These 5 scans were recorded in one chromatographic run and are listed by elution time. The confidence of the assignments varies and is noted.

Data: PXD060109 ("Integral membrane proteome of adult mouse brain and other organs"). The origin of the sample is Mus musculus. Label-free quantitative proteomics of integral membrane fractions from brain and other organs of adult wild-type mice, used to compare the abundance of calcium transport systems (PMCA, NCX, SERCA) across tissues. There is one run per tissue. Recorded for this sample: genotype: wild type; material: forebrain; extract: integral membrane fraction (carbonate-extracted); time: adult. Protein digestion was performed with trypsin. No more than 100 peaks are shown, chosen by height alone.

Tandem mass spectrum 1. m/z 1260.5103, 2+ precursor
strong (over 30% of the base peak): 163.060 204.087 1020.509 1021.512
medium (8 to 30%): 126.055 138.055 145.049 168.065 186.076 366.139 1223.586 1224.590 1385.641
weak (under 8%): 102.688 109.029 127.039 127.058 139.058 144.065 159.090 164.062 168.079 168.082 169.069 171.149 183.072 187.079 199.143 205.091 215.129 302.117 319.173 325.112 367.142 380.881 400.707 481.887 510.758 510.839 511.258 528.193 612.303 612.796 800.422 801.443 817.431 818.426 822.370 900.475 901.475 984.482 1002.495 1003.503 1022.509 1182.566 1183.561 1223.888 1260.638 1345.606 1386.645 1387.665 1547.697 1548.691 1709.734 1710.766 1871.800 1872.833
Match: no confident match

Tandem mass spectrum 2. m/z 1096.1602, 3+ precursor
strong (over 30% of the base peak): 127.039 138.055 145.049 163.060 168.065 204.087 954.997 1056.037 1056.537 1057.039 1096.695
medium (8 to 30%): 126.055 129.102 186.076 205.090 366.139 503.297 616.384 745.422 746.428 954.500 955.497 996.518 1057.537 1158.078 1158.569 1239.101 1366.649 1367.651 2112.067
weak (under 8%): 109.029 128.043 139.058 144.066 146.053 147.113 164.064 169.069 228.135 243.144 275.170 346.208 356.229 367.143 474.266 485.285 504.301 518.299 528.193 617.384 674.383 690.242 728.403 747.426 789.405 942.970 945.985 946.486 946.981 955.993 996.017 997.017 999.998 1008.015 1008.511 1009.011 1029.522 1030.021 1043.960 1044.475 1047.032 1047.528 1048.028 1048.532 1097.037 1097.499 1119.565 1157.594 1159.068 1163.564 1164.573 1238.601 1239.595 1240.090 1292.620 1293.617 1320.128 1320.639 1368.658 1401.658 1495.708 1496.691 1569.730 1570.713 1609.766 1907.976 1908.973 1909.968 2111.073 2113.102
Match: LNKFLEPYN[+1378.4757]DSIQAQK 0.90
Calculated mass: 3285.4546 Da
From protein: Sodium/potassium-transporting ATPase subunit beta-2 (Atp1b2, P14231)
Protein positions: 110-125
Organism: Mus musculus
Ions assigned: 147.113 = y1 | 275.170 = y2 | 346.208 = y3 | 474.266 = y4 | 674.383 = y6 | 789.405 = y7 | 1163.564 = y10 | 1292.620 = y11 | 228.135 = b2 | 356.229 = b3 | 503.297 = b4 | 616.384 = b5 | 745.422 = b6 | 1119.565 = b9 | 129.102 = y1-H2O | 485.285 = b4-H2O | 243.144 = b4-H2O++ | 728.403 = b6-NH3 | 138.055 = ox HexNAc fragment | 144.066 = ox HexNAc fragment | 168.065 = ox HexNAc-2H2O | 186.076 = ox HexNAc-H2O | 204.087 = ox HexNAc | 366.139 = ox HexHexNAc | 528.193 = ox Hex2HexNAc | 954.500 = Y0++ | 1056.037 = Y1++ | 1238.601 = Y3++ | 1907.976 = Y0 | 2111.073 = Y1 | 518.299 = int KFLE | 139.058 = ox HexNAc fragment 13C | 169.069 = ox HexNAc-2H2O 13C | 205.090 = ox HexNAc 13C | 367.143 = ox HexHexNAc 13C | 504.301 = b4 13C | 617.384 = b5 13C | 746.428 = b6 13C | 747.426 = b6 13C2 | 954.997 = Y0++ 13C | 955.497 = Y0++ 13C2 | 955.993 = Y0++ 13C3 | 1056.537 = Y1++ 13C | 1057.039 = Y1++ 13C2 | 1057.537 = Y1++ 13C3 | 1164.573 = y10 13C | 1293.617 = y11 13C | 1908.973 = Y0 13C | 1909.968 = Y0 13C2

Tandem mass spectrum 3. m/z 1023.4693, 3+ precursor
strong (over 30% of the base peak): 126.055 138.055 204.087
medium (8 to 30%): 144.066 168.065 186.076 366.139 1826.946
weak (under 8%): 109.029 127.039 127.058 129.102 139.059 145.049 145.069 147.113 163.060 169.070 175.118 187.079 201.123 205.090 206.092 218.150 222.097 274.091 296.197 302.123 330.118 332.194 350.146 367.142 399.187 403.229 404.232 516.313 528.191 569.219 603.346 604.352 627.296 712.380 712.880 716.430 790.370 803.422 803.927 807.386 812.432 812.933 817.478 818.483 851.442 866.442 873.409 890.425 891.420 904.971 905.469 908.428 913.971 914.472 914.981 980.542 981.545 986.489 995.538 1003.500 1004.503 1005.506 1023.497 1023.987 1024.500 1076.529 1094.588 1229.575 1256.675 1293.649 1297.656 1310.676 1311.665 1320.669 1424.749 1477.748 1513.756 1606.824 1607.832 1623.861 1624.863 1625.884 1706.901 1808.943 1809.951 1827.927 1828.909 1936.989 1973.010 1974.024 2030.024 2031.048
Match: LSLSEN[+1444.5339]YTLSIANAK 0.90
Calculated mass: 3067.3854 Da
From protein: CD166 antigen (Alcam, Q61490)
Protein positions: 90-104
Organism: Mus musculus
Ions assigned: 332.194 = y3 | 403.229 = y4 | 516.313 = y5 | 603.346 = y6 | 716.430 = y7 | 817.478 = y8 | 980.542 = y9 | 129.102 = y1-H2O | 138.055 = ox HexNAc fragment | 144.066 = ox HexNAc fragment | 168.065 = ox HexNAc-2H2O | 186.076 = ox HexNAc-H2O | 204.087 = ox HexNAc | 366.139 = ox HexHexNAc | 812.432 = Y0++ | 913.971 = Y1++ | 1623.861 = Y0 | 1826.946 = Y1 | 1973.010 = Y1+Fuc | 201.123 = int SL | 139.059 = ox HexNAc fragment 13C | 145.069 = ox HexNAc fragment 13C | 169.070 = ox HexNAc-2H2O 13C | 187.079 = ox HexNAc-H2O 13C | 205.090 = ox HexNAc 13C | 206.092 = ox HexNAc 13C2 | 367.142 = ox HexHexNAc 13C | 404.232 = y4 13C | 604.352 = y6 13C | 812.933 = Y0++ 13C | 818.483 = y8 13C | 914.472 = Y1++ 13C | 914.981 = Y1++ 13C2 | 981.545 = y9 13C | 1624.863 = Y0 13C | 1974.024 = Y1+Fuc 13C

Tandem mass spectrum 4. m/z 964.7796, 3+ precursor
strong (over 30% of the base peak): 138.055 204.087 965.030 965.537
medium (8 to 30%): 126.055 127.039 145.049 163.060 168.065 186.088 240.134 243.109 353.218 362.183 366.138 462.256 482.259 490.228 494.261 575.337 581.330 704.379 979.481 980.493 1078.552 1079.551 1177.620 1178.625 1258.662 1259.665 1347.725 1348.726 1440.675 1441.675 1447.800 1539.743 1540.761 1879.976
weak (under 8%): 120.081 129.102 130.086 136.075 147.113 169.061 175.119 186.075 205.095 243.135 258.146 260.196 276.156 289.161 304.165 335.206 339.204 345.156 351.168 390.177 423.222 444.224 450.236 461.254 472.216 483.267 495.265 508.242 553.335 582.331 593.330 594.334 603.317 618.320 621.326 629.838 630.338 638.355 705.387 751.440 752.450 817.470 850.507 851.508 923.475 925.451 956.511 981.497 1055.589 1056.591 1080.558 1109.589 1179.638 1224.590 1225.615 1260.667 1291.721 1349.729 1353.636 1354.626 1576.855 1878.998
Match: no reliable match

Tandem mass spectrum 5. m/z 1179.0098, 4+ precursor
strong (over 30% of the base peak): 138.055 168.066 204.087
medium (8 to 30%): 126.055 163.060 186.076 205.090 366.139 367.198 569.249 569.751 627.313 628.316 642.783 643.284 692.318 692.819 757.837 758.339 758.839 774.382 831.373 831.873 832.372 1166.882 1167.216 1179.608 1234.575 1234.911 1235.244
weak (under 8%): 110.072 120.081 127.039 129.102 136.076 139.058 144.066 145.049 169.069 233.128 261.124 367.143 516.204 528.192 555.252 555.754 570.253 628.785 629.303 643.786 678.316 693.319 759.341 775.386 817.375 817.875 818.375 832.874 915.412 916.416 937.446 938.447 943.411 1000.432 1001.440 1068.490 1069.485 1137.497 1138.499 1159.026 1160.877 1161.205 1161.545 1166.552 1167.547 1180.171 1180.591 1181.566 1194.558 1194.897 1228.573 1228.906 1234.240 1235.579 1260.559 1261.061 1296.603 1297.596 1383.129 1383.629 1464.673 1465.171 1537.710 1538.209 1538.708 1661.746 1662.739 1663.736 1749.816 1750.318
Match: unassigned